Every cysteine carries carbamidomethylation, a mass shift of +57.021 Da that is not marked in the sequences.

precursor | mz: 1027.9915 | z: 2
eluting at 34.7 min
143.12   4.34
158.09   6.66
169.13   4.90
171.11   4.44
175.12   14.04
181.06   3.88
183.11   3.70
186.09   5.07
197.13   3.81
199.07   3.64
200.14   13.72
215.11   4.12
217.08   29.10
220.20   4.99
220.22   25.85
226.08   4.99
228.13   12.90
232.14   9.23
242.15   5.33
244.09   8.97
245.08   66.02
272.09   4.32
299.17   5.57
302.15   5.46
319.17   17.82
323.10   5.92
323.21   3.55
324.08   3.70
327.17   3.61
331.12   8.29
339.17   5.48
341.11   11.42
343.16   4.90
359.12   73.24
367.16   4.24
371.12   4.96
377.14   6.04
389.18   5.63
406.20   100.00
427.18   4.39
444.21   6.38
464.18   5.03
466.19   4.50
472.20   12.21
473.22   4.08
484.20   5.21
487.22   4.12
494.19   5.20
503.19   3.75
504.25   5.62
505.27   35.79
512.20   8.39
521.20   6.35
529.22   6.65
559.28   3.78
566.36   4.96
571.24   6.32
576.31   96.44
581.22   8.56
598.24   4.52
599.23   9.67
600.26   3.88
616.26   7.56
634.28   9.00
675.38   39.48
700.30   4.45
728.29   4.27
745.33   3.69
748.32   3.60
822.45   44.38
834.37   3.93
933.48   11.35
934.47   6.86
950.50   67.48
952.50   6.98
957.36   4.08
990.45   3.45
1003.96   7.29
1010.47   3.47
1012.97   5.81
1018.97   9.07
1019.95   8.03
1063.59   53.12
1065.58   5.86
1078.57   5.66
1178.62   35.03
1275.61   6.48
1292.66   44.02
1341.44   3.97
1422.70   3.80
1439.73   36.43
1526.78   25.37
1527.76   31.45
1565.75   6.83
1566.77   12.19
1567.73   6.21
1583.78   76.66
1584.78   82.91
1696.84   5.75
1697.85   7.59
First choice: DENLGSFNDIQFVAVSSGR
Match probability: 99%
Molecular formula: C88H135N25O32; Monoisotopic mass: 2053.9705 Da; Error: -1.0 ppm; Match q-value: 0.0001; Protein match: SCF-associated factor 1 (SAF1, P38352); Location: 355-373; Organism: Saccharomyces cerevisiae
Ion assignments: y1 = 175.12 | y2 = 232.14 | y3 = 319.17 | y4 = 406.20 | y5 = 505.27 | y6 = 576.31 | y7 = 675.38 | y8 = 822.45 | y9 = 950.50 | y10 = 1063.59 | y11 = 1178.62 | y12 = 1292.66 | y13 = 1439.73 | y15 = 1583.78 | b2 = 245.08 | b3 = 359.12 | b4 = 472.20 | b5 = 529.22 | b6 = 616.26 | y1-NH3 = 158.09 | y2-NH3 = 215.11 | y3-NH3 = 302.15 | y4-NH3 = 389.18 | y6-NH3 = 559.28 | y9-NH3 = 933.48 | y13-NH3 = 1422.70 | b3-H2O = 341.11 | b5-NH3 = 512.20 | b6-H2O = 598.24 | b6-NH3 = 599.23 | a2 = 217.08 | a3 = 331.12 | a4 = 444.21 | internal LG-CO = 143.12 | internal LG = 171.11 | internal NL-CO = 200.14 | internal EN-H2O = 226.08 | internal NL = 228.13 | internal IQ = 242.15 | internal EN = 244.09 | internal NDI = 343.16 | internal FND = 377.14 | internal SFND = 464.18 | y15 isotope = 1584.78

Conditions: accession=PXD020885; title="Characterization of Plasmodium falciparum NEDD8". Species: Saccharomyces cerevisiae. Experimental condition: strain: BY4741; material: anti-HA immunoprecipitate of cell lysate; genotype: rub1 deletion expressing HA-tagged yeast Rub1; treatment: anti-HA immunoprecipitation; medium: YPD; extract: in-gel tryptic digest. The sample was digested using trypsin. Mass spectrometer: Q Exactive HF. Fragmentation method: HCD.